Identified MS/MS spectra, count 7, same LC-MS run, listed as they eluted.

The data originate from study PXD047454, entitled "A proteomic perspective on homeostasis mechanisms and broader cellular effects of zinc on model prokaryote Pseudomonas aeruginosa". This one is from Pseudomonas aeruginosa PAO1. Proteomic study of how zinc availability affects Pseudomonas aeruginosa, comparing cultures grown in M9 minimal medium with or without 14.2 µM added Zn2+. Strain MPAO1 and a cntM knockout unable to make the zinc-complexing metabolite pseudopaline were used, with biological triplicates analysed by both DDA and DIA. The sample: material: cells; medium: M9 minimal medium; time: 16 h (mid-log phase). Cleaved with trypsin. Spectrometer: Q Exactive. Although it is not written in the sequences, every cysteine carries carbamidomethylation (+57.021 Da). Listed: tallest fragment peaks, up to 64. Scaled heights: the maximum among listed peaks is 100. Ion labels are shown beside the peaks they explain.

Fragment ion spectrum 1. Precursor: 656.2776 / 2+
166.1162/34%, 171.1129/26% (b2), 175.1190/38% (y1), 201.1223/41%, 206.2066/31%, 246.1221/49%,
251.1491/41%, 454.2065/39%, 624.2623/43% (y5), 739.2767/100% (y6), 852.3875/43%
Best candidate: AVECLDTCMGR [probable]
Mods: only the fixed ones; Protein: 2,3-bisphosphoglycerate-independent phosphoglycerate mutase (gpmI, Q9HU53); Species: Pseudomonas aeruginosa; Observed mass: 1310.541 Da; Order taken from the database: A1-V2, E3-L5, T7-G10

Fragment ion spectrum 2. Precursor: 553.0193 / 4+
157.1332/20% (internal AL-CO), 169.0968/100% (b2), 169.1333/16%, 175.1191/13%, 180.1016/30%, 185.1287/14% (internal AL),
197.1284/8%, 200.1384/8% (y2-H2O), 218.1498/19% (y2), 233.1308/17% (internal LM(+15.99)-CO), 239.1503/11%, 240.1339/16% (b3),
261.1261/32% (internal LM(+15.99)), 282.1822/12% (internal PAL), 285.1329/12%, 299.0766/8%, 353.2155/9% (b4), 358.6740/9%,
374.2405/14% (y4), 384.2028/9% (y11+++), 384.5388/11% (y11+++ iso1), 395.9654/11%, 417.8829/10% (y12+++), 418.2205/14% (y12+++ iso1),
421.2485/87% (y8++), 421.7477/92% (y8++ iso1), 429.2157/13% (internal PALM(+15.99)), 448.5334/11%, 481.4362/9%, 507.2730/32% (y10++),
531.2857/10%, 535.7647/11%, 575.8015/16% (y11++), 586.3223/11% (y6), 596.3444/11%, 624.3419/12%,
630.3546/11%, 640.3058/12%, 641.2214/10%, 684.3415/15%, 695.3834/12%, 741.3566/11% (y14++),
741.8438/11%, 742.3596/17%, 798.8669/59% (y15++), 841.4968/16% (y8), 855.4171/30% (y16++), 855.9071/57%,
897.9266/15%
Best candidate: APALM(+15.99)IDDDTHGDVRPDGVAK [confident]
Mods: oxidation on M5; Protein: NADH-quinone oxidoreductase subunit E (nuoE, Q9I0J8); Species: Pseudomonas aeruginosa; Observed mass: 2208.048 Da; Order taken from the database: A1-P2, G12-D13, V14-R15, P16-D17, G18-V19, A20-K21

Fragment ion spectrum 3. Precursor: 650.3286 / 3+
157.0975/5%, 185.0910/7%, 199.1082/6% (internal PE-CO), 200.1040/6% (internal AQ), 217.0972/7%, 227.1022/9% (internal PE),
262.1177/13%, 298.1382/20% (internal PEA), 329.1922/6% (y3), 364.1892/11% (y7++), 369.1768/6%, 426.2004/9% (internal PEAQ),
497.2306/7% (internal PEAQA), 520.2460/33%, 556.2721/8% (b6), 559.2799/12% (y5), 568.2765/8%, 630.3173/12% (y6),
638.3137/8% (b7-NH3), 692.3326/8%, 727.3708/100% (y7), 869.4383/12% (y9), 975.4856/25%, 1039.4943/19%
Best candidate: EAAGNLVPEAQAAPATEGRP [probable]
Mods: none; Protein: Heme biosynthesis operon protein HemX (PA5258, Q9HTT7); Species: Pseudomonas aeruginosa; Observed mass: 1947.964 Da; Order taken from the database: E1-L6, V7-Q11, T16-E17, G18-P20

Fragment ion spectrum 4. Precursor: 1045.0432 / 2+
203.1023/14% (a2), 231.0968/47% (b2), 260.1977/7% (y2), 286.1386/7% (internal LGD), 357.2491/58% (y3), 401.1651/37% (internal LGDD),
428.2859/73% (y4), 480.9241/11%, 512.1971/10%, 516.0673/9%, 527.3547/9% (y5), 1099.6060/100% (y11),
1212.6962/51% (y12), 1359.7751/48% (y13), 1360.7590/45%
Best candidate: TELGDDVFIGSNNSLVAPLK [probable]
Mods: none; Protein: Bifunctional protein GlmU (glmU, Q9HT22); Species: Pseudomonas aeruginosa; Observed mass: 2088.072 Da; Order taken from the database: T1-E2, L3-V7, G10-L15, L19-K20

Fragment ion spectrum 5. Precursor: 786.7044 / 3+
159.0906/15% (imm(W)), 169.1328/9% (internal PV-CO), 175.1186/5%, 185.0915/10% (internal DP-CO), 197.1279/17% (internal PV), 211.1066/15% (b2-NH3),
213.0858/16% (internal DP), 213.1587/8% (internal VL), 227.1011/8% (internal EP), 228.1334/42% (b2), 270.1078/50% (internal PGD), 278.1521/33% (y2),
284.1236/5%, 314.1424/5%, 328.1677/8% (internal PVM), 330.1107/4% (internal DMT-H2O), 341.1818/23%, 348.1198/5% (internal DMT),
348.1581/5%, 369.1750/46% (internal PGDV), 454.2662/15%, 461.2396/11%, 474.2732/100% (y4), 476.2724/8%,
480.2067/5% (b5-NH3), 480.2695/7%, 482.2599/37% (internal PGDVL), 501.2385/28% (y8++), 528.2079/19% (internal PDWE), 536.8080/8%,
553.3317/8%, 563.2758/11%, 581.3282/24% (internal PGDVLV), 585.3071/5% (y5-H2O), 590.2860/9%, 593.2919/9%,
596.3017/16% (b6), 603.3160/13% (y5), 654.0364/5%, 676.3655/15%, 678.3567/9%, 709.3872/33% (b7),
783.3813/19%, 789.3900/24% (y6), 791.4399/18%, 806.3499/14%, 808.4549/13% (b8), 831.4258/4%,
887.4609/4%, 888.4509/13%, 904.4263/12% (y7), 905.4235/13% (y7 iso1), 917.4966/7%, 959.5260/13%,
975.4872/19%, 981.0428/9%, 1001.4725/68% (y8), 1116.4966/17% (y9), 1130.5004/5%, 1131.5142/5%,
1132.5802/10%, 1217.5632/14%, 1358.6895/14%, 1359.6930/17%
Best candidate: VQPGDVLVSDMTDPDWEPVMK [confident]
Mods: none; Protein: Phosphoenolpyruvate synthase (ppsA, Q02KR1); Species: Pseudomonas aeruginosa; Observed mass: 2357.091 Da; Order taken from the database: V1-Q2, P3-V6, S9-T12, P18-V19, M20-K21

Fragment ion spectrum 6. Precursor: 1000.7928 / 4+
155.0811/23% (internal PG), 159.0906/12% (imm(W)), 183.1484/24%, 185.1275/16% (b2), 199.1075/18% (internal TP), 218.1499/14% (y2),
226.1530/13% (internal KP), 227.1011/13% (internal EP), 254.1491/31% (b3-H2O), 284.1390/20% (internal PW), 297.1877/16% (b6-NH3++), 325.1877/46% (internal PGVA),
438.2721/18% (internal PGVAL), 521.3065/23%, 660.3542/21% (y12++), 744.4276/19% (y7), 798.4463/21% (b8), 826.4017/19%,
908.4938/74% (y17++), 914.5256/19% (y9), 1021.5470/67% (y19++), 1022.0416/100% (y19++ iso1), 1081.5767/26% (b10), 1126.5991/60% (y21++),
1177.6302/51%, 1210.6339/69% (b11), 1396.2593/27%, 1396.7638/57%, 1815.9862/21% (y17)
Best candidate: LASLKPGMPWEPGVALTPLPEPGKVDYLEGLLNDALAK [probable]
Mods: none; Protein: Probable glyceraldehyde-3-phosphate dehydrogenase (PA2323, Q9I1F5); Species: Pseudomonas aeruginosa; Observed mass: 3999.142 Da; Order taken from the database: L1-A2, S3-M8, P9-W10, P12-T17, P18-L19, P20-E21, P22-D26, Y27-E29, G30-L31, L32-L36, A37-K38

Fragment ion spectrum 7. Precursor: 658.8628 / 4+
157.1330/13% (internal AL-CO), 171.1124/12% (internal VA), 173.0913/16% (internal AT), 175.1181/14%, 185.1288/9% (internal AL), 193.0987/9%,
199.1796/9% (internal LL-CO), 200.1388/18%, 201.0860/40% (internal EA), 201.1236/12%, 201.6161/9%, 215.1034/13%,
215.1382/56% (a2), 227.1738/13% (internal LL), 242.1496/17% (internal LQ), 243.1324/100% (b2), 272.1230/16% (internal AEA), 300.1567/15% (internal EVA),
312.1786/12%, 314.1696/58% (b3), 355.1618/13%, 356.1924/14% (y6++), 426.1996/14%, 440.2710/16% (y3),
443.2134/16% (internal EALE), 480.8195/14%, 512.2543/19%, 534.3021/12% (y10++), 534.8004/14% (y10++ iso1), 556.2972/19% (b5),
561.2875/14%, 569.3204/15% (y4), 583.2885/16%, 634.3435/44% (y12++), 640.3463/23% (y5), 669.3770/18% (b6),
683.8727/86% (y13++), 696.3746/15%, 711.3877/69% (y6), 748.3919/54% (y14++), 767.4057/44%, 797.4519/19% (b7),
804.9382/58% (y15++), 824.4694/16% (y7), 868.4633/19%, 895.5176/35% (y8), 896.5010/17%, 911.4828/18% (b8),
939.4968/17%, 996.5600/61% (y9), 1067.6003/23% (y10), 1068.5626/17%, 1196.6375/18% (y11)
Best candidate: IEALELQNLLEVAEATAIAAEHRK [confident]
Mods: none; Protein: Succinate dehydrogenase flavoprotein subunit (sdhA, Q9I3D5); Species: Pseudomonas aeruginosa; Observed mass: 2631.422 Da; Order taken from the database: I1-E2, L4-E5, H22-K24